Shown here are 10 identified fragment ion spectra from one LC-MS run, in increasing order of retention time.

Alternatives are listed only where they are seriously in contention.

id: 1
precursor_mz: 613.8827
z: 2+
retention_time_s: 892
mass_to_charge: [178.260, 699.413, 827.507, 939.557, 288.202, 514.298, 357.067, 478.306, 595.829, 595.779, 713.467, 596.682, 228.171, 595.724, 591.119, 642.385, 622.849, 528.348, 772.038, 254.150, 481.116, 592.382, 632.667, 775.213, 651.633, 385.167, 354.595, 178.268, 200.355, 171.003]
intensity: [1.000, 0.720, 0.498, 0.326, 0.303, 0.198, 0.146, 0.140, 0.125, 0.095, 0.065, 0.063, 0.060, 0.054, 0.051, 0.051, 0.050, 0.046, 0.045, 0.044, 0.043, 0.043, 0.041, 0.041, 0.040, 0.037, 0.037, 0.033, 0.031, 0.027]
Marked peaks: 288.202 -> y2, 514.298 -> y4, 642.385 -> y5, 699.413 -> y6, 827.507 -> y7, 478.306 -> y8^2+, 528.348 -> b5, 713.467 -> b7, 939.557 -> b9, 254.150 -> b3-H2O, 228.171 -> internal-VK
Peptide: ATVKKGKPELR - high, 99%
Modifications: none
Taxon: Homo sapiens

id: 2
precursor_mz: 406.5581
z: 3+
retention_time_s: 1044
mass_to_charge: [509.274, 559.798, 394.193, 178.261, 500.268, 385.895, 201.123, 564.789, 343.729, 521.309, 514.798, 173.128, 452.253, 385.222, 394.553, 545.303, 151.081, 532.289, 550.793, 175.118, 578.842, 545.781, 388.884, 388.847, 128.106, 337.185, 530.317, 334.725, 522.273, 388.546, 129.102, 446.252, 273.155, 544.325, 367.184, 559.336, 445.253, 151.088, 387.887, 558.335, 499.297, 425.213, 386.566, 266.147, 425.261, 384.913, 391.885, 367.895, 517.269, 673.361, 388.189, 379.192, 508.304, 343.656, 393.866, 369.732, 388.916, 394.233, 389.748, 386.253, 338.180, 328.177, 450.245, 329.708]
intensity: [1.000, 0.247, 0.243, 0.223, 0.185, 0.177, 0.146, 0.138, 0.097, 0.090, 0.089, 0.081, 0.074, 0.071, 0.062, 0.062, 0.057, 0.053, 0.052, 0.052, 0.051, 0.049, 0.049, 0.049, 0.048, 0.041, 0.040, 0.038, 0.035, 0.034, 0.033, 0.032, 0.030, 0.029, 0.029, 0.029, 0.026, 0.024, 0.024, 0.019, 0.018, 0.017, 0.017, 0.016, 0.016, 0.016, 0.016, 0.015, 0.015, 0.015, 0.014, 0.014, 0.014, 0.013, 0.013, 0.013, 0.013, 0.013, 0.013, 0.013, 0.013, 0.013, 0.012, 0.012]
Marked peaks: 175.118 -> y1, 545.303 -> y5, 273.155 -> y5^2+, 452.253 -> y8^2+, 509.274 -> y9^2+, 559.798 -> y10^2+, 201.123 -> b2, 673.361 -> b6, 337.185 -> b6^2+, 522.273 -> b10^2+, 500.268 -> y9-H2O^2+, 550.793 -> y10-H2O^2+, 328.177 -> b6-H2O^2+, 173.128 -> a2
Peptide: VTNTRTPSSVR - high, 99%
Modifications: none
Taxon: Homo sapiens

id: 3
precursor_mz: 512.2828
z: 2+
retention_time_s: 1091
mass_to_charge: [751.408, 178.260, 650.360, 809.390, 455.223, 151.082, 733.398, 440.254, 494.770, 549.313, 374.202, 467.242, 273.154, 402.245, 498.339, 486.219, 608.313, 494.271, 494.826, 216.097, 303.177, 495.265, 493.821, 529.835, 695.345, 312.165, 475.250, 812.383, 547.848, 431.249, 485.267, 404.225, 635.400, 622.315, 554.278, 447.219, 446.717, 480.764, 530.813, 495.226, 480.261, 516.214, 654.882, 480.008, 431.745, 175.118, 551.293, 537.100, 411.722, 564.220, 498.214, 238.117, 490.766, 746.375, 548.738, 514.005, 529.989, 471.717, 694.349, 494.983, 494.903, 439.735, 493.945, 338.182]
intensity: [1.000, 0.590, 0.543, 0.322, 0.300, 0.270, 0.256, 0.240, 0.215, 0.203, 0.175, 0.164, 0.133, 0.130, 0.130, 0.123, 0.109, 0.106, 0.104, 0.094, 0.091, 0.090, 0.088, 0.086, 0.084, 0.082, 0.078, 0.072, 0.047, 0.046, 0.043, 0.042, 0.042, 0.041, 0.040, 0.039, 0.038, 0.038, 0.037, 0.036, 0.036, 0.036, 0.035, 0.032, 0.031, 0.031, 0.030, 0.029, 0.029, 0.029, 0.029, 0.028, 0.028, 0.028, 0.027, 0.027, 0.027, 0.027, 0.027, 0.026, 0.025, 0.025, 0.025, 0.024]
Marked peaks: 175.118 -> y1, 303.177 -> y2, 402.245 -> y3, 549.313 -> y4, 650.360 -> y5, 751.408 -> y6, 440.254 -> y7^2+, 273.154 -> b3, 374.202 -> b4, 475.250 -> b5, 622.315 -> b6, 733.398 -> y6-H2O, 431.249 -> y7-H2O^2+, 431.745 -> y7-NH3^2+
Peptide: SGKTTFVQR - high, 99%
Modifications: none
Taxon: Homo sapiens

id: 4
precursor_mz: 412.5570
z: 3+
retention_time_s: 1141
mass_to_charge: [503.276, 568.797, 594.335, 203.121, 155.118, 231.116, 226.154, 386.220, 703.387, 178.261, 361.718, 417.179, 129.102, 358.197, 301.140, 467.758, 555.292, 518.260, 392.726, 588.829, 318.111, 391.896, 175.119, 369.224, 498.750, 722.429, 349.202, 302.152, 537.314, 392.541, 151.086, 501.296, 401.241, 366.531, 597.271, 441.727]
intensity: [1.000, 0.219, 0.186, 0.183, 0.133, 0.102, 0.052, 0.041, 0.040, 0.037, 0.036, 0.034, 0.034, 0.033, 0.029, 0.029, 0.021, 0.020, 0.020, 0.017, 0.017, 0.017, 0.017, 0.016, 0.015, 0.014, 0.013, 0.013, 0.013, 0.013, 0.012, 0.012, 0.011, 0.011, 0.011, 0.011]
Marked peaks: 175.119 -> y1, 537.314 -> y4, 594.335 -> y5, 722.429 -> y6, 361.718 -> y6^2+, 467.758 -> y8^2+, 503.276 -> y9^2+, 568.797 -> y10^2+, 231.116 -> b2, 302.152 -> b3, 417.179 -> b4, 203.121 -> a2, 226.154 -> internal-PK, 318.111 -> internal-MAD
Peptide: VMADPKGKAYR - high, 99%
Modifications: none
Taxon: Homo sapiens

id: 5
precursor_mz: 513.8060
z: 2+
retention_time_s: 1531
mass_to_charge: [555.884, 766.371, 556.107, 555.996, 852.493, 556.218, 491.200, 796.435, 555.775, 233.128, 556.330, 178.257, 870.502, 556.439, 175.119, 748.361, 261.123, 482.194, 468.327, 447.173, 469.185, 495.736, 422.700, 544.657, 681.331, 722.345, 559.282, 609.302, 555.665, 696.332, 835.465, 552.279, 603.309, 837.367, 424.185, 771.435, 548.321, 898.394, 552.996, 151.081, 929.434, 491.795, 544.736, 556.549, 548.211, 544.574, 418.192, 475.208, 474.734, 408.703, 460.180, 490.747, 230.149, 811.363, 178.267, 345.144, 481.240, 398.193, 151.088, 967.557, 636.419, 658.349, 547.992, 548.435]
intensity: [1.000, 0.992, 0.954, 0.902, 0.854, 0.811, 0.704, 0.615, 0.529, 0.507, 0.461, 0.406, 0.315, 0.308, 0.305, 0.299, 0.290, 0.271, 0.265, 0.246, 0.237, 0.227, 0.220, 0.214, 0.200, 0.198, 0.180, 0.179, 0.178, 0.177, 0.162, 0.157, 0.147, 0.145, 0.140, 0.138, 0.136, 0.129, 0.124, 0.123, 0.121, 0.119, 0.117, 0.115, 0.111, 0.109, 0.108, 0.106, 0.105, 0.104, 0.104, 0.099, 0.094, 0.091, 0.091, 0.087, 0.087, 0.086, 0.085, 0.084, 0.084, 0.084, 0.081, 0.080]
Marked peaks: 175.119 -> y1, 559.282 -> y5, 658.349 -> y6, 771.435 -> y7, 870.502 -> y8, 468.327 -> b4, 636.419 -> b6, 852.493 -> b8, 835.465 -> b8-NH3
Peptide: RVLVPATDR - fairly high, 90%
Modifications: none
Taxon: Homo sapiens

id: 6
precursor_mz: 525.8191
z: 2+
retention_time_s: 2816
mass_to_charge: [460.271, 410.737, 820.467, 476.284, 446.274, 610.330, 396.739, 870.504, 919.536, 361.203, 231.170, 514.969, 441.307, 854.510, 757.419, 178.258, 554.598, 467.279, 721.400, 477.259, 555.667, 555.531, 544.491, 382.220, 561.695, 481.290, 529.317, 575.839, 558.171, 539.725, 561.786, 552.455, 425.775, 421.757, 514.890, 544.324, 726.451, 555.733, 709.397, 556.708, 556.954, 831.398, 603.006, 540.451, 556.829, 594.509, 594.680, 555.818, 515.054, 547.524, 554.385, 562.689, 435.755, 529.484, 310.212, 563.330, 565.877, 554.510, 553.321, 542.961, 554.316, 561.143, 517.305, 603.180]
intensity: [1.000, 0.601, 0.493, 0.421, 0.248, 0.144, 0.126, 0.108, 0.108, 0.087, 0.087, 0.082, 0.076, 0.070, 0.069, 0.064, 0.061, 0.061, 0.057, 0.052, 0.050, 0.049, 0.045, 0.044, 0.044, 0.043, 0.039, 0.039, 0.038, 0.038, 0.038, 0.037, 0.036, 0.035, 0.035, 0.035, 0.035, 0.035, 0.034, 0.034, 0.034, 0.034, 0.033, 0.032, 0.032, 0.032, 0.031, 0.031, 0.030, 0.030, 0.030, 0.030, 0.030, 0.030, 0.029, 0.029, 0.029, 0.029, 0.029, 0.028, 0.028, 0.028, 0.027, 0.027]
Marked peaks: 231.170 -> y2, 441.307 -> y4, 726.451 -> y6, 854.510 -> y7, 476.284 -> y8^2+, 481.290 -> b4, 610.330 -> b5, 820.467 -> b7, 410.737 -> b7^2+, 919.536 -> b8, 460.271 -> b8^2+, 467.279 -> y8-H2O^2+, 517.305 -> precursor-NH3^2+, 310.212 -> internal-PLV, 382.220 -> internal-PQR, 721.400 -> internal-PQREPL
Peptide: VPQREPLVL - high, 99%
Modifications: none
Taxon: Homo sapiens

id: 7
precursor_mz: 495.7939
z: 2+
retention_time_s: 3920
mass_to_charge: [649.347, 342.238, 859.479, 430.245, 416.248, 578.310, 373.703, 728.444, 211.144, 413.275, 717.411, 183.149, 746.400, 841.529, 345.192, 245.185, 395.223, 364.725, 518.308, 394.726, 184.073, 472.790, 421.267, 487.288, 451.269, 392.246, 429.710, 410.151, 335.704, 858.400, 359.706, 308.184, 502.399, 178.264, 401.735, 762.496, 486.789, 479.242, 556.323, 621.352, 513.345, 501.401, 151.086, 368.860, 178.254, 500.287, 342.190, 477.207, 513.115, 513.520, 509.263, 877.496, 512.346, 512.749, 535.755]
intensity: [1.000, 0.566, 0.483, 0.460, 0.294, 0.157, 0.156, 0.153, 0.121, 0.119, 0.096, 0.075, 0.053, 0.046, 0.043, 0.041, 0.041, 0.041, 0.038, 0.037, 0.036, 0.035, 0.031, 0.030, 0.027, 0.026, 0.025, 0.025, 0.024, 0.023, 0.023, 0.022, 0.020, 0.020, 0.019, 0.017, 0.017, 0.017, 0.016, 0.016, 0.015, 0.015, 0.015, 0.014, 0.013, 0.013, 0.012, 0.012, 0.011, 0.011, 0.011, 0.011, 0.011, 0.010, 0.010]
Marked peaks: 245.185 -> y2, 342.238 -> y3, 413.275 -> y4, 512.346 -> y5, 479.242 -> b4, 578.310 -> b5, 649.347 -> b6, 746.400 -> b7, 373.703 -> b7^2+, 859.479 -> b8, 430.245 -> b8^2+, 621.352 -> a6, 486.789 -> precursor-H2O^2+, 183.149 -> internal-PL-CO, 211.144 -> internal-PL, 518.308 -> internal-PLHVA
Peptide: MPLHVAPLL - high, 99%
Modifications: none

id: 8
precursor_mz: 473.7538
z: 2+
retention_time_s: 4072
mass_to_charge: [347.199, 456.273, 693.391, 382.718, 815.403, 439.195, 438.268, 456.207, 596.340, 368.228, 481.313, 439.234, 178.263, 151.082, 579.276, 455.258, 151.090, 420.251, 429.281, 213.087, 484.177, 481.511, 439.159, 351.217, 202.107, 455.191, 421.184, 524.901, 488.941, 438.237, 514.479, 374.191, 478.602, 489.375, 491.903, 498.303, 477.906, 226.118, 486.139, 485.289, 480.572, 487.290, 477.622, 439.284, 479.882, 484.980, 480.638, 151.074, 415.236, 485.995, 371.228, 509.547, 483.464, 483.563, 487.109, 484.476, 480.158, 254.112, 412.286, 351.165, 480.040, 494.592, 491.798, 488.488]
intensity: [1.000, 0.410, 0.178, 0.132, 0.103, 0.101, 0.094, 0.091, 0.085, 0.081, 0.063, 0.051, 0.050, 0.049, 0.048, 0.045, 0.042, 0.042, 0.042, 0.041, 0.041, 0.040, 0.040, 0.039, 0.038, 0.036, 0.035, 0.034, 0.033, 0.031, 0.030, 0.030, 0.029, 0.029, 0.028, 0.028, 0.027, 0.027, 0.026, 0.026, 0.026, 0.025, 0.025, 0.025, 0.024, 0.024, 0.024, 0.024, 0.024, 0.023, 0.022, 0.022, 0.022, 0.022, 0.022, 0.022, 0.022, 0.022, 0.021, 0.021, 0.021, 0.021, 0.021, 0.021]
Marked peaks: 368.228 -> y3, 481.313 -> y4, 596.340 -> y5, 693.391 -> y6, 347.199 -> y6^2+, 382.718 -> y7^2+, 254.112 -> b3, 351.165 -> b4, 579.276 -> b6, 815.403 -> b8, 226.118 -> a3, 213.087 -> internal-PD
Peptide: [-17.0265]-QAAPDLHVL - high, 99%
Modifications: cyclisation to pyroglutamate on the N-terminus
Taxon: Homo sapiens

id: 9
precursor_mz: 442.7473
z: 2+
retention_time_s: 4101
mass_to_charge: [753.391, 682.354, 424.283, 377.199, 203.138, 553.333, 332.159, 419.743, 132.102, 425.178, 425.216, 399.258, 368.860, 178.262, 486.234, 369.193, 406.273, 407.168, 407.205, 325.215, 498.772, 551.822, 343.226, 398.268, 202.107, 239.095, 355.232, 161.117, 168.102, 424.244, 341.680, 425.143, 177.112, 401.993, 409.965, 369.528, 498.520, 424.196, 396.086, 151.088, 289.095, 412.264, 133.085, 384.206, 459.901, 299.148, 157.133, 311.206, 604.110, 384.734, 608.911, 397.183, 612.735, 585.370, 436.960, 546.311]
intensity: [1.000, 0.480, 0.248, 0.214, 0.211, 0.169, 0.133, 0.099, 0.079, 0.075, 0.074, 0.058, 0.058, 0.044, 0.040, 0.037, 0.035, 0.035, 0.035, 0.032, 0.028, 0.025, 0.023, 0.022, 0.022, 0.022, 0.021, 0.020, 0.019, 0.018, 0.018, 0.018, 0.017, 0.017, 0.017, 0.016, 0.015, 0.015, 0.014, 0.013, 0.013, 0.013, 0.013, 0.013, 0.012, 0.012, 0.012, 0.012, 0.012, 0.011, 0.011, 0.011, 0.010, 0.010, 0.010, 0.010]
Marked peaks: 132.102 -> y1, 203.138 -> y2, 399.258 -> y4, 553.333 -> y6, 332.159 -> b3, 486.234 -> b5, 682.354 -> b7, 753.391 -> b8
Peptide: FPSPGPVAL - high, 98%
Modifications: none
Taxon: Homo sapiens

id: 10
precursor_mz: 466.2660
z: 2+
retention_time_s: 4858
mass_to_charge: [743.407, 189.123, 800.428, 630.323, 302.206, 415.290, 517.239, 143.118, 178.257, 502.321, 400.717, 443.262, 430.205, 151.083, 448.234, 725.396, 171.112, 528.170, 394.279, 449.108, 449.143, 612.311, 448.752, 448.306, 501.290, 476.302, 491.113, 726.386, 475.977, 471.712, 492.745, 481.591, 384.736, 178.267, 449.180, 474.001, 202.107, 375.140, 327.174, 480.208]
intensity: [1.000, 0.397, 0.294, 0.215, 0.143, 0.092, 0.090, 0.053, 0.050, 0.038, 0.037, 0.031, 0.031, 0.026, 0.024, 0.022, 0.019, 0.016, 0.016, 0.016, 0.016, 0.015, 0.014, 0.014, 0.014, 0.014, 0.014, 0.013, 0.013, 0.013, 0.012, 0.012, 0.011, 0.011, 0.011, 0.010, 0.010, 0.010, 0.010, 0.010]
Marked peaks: 189.123 -> y2, 302.206 -> y3, 415.290 -> y4, 502.321 -> y5, 430.205 -> b4, 517.239 -> b5, 630.323 -> b6, 743.407 -> b7, 800.428 -> b8, 171.112 -> y2-H2O, 612.311 -> b6-H2O, 725.396 -> b7-H2O, 726.386 -> b7-NH3
Peptide: FPNASLIGL - high, 98%
Modifications: none
Taxon: Homo sapiens

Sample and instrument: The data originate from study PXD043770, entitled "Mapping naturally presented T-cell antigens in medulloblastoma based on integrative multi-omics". Species: Homo sapiens. Sample conditions: material: brain tumor tissue; clinical group: medulloblastoma; extract: HLA class I immunoprecipitation (W6/32). No protease was used to prepare these peptides. These are CID spectra acquired on Orbitrap Fusion Lumos.